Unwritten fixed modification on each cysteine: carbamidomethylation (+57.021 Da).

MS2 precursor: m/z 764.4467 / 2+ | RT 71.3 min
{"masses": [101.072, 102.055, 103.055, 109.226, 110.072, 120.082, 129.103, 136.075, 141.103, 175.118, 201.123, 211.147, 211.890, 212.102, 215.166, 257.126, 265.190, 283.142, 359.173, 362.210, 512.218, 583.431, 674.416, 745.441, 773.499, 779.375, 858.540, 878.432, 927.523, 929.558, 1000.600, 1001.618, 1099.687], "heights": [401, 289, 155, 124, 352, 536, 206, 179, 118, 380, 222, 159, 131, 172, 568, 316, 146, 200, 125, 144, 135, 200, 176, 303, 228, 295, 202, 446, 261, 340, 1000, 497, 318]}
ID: GAQATVAALATALTLR (very likely, 90%)
PTMs: none
Elemental formula: C66H118N20O21
Share of listed intensity explained: 30%
Neutral mass: 1526.879 Da
Order not shown by the fragments: G1-Q3, A4-T5, L9-A10, T11-L15
Matched peaks: y10 at 1000.60, a2 at 101.07, y1 at 175.12, y11 at 1099.69, b3 at 257.13, y8 at 858.54, y6 at 674.42

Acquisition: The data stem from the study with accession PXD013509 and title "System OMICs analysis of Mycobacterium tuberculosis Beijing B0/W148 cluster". Source organism: Mycobacterium tuberculosis. Experimental condition: material: cells; medium: Middlebrook 7H9 with OADC; extract: whole-cell lysate, in-gel trypsin digest. Digestion protease: trypsin. The instrument used was Q Exactive.